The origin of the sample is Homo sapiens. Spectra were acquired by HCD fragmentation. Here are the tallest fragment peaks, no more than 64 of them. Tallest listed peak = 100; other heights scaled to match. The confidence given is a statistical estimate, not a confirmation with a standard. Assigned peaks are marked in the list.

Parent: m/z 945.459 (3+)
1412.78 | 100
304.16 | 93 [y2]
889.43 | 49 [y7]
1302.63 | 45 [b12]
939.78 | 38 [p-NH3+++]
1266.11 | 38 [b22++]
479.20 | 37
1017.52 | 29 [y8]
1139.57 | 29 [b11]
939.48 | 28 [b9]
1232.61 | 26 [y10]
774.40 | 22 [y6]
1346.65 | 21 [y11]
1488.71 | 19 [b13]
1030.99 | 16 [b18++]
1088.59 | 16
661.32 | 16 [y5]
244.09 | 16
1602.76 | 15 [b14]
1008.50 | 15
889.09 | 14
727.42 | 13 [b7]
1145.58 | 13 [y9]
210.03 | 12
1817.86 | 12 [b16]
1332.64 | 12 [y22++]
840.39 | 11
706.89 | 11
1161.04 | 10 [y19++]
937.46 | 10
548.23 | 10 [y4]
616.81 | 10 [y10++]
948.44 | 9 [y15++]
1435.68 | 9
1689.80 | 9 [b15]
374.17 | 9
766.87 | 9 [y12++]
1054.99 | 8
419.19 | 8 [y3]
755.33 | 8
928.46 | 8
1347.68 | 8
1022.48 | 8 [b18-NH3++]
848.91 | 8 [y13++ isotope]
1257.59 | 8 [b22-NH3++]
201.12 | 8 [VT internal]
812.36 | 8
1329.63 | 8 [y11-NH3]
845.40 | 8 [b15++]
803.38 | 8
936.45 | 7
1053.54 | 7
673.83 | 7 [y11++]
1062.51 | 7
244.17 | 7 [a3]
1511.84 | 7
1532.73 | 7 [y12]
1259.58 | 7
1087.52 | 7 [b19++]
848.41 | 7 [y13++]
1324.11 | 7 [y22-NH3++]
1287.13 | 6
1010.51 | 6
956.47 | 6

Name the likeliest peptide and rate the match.
AVTELGRPDAEYWNSQKDILEDER 0.99

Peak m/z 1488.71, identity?
m/z 1488.71 is assigned as b13, that is, the first 13 residues (AVTELGRPDAEYW), charge 1+.

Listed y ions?
y2, y3, y4, y5, y6, y7, y8, y9, y10, y11, y12, y13, y15, y19 and y22.

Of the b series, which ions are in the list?
b7, b9, b11, b12, b13, b14, b15, b16, b18, b19 and b22.